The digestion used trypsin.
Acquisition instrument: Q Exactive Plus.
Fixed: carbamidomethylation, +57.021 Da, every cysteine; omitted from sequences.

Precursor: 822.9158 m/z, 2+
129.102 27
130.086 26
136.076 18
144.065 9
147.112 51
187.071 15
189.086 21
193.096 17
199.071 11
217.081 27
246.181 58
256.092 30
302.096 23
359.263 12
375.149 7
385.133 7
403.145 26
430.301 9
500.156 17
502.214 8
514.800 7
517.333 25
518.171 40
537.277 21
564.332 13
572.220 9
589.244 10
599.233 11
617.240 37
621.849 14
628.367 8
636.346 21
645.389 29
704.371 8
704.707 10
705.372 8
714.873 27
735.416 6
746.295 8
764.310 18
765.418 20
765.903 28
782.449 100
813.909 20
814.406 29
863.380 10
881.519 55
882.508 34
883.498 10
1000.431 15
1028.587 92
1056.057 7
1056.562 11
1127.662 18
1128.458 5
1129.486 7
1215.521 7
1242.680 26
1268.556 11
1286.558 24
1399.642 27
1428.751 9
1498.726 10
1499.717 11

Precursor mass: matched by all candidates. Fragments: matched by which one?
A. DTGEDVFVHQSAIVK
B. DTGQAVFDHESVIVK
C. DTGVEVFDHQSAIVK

It's A: DTGEDVFVHQSAIVK. The counts of b and y ions that match are 27 for A, 10 for B and 17 for C.

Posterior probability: 0.99
Peaks accounted for: 147.112 (y1), 246.181 (y2), 359.263 (y3), 430.301 (y4), 517.333 (y5), 645.389 (y6), 782.449 (y7), 881.519 (y8), 1028.587 (y9), 514.800 (y9++), 1127.662 (y10), 564.332 (y10++), 1242.680 (y11), 621.849 (y11++), 1428.751 (y13), 714.873 (y13++), 217.081 (b2), 403.145 (b4), 518.171 (b5), 617.240 (b6), 764.310 (b7), 863.380 (b8), 1000.431 (b9), 1215.521 (b11), 1286.558 (b12), 1399.642 (b13), 1498.726 (b14), 129.102 (y1-H2O), 130.086 (y1-NH3), 628.367 (y6-NH3), 765.418 (y7-NH3), 199.071 (b2-H2O), 256.092 (b3-H2O), 385.133 (b4-H2O), 500.156 (b5-H2O), 599.233 (b6-H2O), 746.295 (b7-H2O), 1268.556 (b12-H2O), 189.086 (a2), 375.149 (a4), 589.244 (a6), 813.909 (precursor-H2O++), 814.406 (precursor-NH3++), 187.071 (int. GE), 302.096 (int. GED), 1499.717 (b14 isotope)